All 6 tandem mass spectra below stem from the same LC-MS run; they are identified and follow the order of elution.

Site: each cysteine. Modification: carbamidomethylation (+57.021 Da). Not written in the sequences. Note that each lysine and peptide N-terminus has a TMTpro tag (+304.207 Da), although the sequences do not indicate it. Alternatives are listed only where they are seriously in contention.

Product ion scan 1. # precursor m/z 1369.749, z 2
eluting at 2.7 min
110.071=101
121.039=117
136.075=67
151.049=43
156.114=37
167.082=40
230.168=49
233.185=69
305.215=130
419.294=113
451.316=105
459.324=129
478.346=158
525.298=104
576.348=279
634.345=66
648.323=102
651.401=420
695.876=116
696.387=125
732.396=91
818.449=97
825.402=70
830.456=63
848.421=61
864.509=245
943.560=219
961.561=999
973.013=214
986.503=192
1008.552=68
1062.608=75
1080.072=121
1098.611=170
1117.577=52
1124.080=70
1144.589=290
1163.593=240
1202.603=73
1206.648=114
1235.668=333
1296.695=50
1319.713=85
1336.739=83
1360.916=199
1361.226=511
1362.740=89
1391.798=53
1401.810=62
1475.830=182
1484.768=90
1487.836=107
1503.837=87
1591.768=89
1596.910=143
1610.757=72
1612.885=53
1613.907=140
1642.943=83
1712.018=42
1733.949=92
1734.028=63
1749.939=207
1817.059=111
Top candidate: RDQNYPGAIAIHHPNVAEK
P(correct): 99%
Elemental formula: C109[13C]14H194N32[15N]4O34; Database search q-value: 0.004
Matched peaks: y6 (961.56), precursor-NH3^2 (1361.23), y3 (651.40), y8 (1235.67), b18^2 (1144.59), b2 (576.35), y5 (864.51), y6-H2O (943.56), b15-NH3^2 (986.50), a11 (1475.83), y7 (1098.61), cleaved tag (305.22), b17^2 (1080.07), b10^2 (695.88), y1 (451.32), immonium H (110.07), b4 (818.45), b11 (1503.84), b9 (1319.71), y13-H2O (1642.94), immonium Y (136.08), y10-H2O (1401.81), b7-H2O (1117.58)

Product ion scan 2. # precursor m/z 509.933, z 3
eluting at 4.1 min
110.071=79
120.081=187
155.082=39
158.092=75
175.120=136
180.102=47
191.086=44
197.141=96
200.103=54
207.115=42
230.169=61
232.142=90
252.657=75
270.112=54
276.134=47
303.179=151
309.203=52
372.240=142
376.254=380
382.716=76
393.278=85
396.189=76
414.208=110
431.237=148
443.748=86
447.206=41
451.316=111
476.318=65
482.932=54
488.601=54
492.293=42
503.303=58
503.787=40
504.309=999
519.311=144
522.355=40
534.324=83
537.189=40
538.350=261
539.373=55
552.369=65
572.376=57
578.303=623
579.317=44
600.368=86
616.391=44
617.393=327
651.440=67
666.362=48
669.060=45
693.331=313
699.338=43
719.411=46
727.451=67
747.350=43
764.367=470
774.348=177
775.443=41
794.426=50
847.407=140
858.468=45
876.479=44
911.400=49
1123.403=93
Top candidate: AQLM[Oxidation]ADFQAGR
P(correct): 99%
Elemental formula: C59[13C]7H107N17[15N]2O20S; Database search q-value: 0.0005
Matched peaks: b2 (504.31), y5 (578.30), y7 (764.37), b1 (376.25), b3 (617.39), y6 (693.33), immonium F (120.08), y3 (303.18), y4 (431.24), y8-CH4SO (847.41), y1 (175.12), y4-NH3 (414.21), y2 (232.14), b3-NH3 (600.37), y1-NH3 (158.09), a2 (476.32), precursor-CH4SO^3 (488.60), int QA (200.10), y8 (911.40), int FQ (276.13), y7-NH3 (747.35), y8-H2O^2 (447.21)

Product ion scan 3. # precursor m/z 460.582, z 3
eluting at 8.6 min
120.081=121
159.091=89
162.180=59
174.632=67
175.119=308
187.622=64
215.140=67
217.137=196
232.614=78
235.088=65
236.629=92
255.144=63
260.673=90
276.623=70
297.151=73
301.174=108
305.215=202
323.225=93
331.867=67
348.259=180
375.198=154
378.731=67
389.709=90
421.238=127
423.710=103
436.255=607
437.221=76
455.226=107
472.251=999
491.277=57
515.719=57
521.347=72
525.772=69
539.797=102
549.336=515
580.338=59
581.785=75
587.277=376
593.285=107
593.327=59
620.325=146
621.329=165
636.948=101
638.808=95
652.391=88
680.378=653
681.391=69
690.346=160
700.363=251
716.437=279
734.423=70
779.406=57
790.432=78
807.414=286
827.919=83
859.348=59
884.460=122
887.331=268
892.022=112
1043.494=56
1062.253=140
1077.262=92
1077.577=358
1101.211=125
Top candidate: MLMLDPAER
P(correct): 99%
Elemental formula: C53[13C]7H103N13[15N]2O17S2; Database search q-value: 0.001
Matched peaks: y4 (472.25), b3 (680.38), b1 (436.26), b2 (549.34), y5 (587.28), y1 (175.12), y6 (700.36), cleaved tag (305.22), y3 (375.20), y4-NH3 (455.23), y4^2 (236.63), a2 (521.35)

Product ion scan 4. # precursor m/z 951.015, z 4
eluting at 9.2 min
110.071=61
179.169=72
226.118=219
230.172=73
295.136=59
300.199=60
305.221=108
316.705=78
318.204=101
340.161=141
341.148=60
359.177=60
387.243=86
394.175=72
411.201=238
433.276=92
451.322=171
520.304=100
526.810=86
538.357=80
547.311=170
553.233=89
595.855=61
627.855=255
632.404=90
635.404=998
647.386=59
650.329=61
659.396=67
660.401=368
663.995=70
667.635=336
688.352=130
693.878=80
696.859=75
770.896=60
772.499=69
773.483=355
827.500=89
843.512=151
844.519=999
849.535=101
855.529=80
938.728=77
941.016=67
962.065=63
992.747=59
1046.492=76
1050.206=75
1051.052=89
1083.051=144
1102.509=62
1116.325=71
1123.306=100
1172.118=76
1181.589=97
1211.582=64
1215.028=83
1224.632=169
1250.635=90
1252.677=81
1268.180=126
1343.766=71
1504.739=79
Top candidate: QNLLAPQNAVSSEETNDFKQETLPSK
P(correct): 90%
Elemental formula: C147[13C]21H273N37[15N]6O55; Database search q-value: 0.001
Matched peaks: b5 (844.52), y3 (635.40), b3 (660.40), b4 (773.48), int APQN (411.20), int PQ (226.12), y1 (451.32), b2 (547.31), y16^2 (1224.63), y9^2 (843.51), int PQN (340.16), y5 (849.54), y3^2 (318.20), b1 (433.28), a3 (632.40), b5-NH3 (827.50), y2 (538.36), y15-H2O^2 (1172.12)

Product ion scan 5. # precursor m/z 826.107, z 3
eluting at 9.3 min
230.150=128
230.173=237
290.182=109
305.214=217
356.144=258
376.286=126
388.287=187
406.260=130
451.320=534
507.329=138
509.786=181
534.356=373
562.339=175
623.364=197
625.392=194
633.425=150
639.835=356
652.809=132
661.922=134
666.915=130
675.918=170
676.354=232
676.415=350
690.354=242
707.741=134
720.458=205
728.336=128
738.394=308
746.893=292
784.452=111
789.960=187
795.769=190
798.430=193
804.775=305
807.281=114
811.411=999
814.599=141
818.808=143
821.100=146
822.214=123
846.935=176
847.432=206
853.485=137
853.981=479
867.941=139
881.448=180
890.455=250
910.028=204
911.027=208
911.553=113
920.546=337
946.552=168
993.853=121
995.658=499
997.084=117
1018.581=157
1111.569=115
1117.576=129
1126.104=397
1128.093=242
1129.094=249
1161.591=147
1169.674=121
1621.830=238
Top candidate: TIRPMDMETIEASVM[Oxidation]K
P(correct): 99%
Elemental formula: C93[13C]14H184N22[15N]4O33S3; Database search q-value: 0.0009
Matched peaks: b11^2 (811.41), y1 (451.32), y2-CH4SO (534.36), b8^2 (639.84), b10-NH3^2 (738.39), precursor-CH4SO^3 (804.78), b10^2 (746.89), b13^2 (890.46), b9^2 (690.35), b11 (1621.83), cleaved tag (305.21), b12^2+i (847.43), y4-CH4SO (720.46), b6^2 (509.79), b13-H2O^2 (881.45), b12^2 (846.94), b6 (1018.58), y3-CH4SO (633.43), b1 (406.26), y4 (784.45)

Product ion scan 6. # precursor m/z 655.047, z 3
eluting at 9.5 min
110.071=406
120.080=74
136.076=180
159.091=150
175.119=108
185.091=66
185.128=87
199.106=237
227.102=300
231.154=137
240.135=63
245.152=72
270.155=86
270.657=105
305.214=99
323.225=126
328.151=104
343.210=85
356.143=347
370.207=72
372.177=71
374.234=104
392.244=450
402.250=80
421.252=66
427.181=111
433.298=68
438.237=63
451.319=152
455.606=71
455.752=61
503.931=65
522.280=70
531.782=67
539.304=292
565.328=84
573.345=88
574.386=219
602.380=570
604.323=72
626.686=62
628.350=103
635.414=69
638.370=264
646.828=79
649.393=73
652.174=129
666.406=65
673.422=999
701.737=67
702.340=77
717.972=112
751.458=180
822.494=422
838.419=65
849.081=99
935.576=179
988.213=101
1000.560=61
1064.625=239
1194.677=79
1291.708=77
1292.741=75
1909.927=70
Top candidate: SPIAPEELALVHNLR
P(correct): 99%
Elemental formula: C82[13C]7H148N22[15N]2O25; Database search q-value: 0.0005
Matched peaks: b4 (673.42), b3 (602.38), b1 (392.24), y7 (822.49), immonium H (110.07), int PEE (356.14), int PE (227.10), y4 (539.30), y5 (638.37), y9 (1064.63), int PE-CO (199.11), a3 (574.39), y6 (751.46), y8 (935.58), int APEE (427.18), y1 (175.12), cleaved tag (305.21), int IA (185.13), y4^2 (270.16), y3 (402.25), b9-H2O (1194.68), int EEL (372.18), y4-NH3 (522.28), int ALVH (421.25)

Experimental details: The sample material stems from Homo sapiens. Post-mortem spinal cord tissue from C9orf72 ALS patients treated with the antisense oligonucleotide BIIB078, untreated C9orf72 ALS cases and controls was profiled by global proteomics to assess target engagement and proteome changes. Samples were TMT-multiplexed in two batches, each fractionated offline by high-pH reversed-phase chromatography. The sample: run type: fraction series; material: spinal cord tissue; extract: high-pH reversed-phase peptide fraction; fraction: 86. The peptides come from proteins digested with trypsin. These are HCD spectra acquired on Orbitrap Astral.